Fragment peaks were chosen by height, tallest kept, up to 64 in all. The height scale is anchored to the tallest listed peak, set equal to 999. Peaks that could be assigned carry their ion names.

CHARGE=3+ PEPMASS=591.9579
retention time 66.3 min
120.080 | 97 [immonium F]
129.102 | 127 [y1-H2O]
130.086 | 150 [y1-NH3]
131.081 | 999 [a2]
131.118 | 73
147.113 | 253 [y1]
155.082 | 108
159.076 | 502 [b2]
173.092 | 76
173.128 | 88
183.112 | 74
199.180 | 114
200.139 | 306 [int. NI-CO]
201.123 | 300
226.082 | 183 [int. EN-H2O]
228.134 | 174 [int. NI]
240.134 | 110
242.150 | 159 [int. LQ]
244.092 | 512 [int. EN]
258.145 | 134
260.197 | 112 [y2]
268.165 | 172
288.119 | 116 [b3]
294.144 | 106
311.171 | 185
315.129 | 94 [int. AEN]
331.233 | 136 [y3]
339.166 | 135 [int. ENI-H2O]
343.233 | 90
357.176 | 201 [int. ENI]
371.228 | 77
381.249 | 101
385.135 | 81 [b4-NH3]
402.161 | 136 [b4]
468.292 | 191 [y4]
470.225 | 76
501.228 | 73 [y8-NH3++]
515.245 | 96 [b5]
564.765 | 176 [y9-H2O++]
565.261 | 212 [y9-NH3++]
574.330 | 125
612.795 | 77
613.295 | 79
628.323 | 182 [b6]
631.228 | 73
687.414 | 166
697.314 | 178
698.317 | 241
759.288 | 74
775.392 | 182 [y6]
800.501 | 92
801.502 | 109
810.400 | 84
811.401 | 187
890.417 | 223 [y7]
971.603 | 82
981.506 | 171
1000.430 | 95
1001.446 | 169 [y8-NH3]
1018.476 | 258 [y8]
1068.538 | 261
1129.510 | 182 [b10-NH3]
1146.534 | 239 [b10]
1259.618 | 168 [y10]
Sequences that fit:
#1 SAENILQQDFC(cam)HAIK, 99%
Molecular formula: C76H120N22O25S; Calculated monoisotopic mass: 1772.8516 Da; Mass error: +0.2 ppm; Explained intensity: 63%; Order not fixed by the main ion series: S1-A2

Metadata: Sample: Homo sapiens. Sample conditions: clinical group: histologically normal; time: adult; material: B cells; extract: basic reversed-phase peptide fractionation; method: basic reversed-phase fractionation, LTQ Orbitrap Elite; fraction: 10. Frag. method: HCD.